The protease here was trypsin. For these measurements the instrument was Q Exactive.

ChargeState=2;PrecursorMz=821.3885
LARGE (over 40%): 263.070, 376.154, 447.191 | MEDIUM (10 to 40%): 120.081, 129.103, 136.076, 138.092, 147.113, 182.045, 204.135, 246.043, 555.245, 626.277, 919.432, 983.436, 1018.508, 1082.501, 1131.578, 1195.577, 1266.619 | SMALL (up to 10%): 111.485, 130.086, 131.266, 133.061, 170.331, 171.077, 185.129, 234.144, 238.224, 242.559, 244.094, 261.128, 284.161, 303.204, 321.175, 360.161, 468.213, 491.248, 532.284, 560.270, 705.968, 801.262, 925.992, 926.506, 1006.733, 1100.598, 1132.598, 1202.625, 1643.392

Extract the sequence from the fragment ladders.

A precursor at m/z 821.3885 with charge 2+ means a neutral mass of 1640.762 Da.

y ladder, read from the C-terminal end, beginning with water plus a proton (19.018):
y1 147.113: +128.095 = K
y2 234.144: +87.031 = S
y3 321.175: +87.031 = S
y4 468.213: +147.038 = M(+15.99)
y5 555.245: +87.032 = S
y6 626.277: +71.032 = A
y ion 983.436: +357.159 = a gap (residues unknown)
y ion 1082.501: +99.065 = V
y ion 1195.577: +113.076 = L/I
y ion 1266.619: +71.042 = A
MH+ exceeds the last y ion by 375.15, corresponding to a gap (residues unknown)

b series, read from the N-terminus, beginning at a proton (1.007):
b2 263.070: +262.063 = a gap that may be D + M(+15.99), or M + M (this step gives no order)
b3 376.154: +113.084 = L/I
b4 447.191: +71.037 = A
b5 560.270: +113.079 = L/I

Partial sequence: <gap 262.063>LALV<gap 357.159>ASM[Oxidation]SSK. Leu and Ile weigh the same, so both are written L.

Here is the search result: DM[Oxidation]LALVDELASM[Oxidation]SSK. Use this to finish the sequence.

Gap 262.063 -> DM[Oxidation] (262.062)
Gap 357.159 -> DEL (357.154)
Peptide mass: 1640.764 Da (calculated).

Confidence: firm
What each peak is: 129.103 y1-H2O; 130.086 y1-NH3; 147.113 y1; 185.129 int. LA; 234.144 y2; 261.128 int. M[Oxidation]L; 263.070 b2; 321.175 y3; 376.154 b3; 447.191 b4; 468.213 y4; 491.248 y5-CH4SO; 555.245 y5; 560.270 b5; 626.277 y6; 919.432 y9-CH4SO; 983.436 y9; 1018.508 y10-CH4SO; 1082.501 y10; 1195.577 y11; 1202.625 y12-CH4SO; 1266.619 y12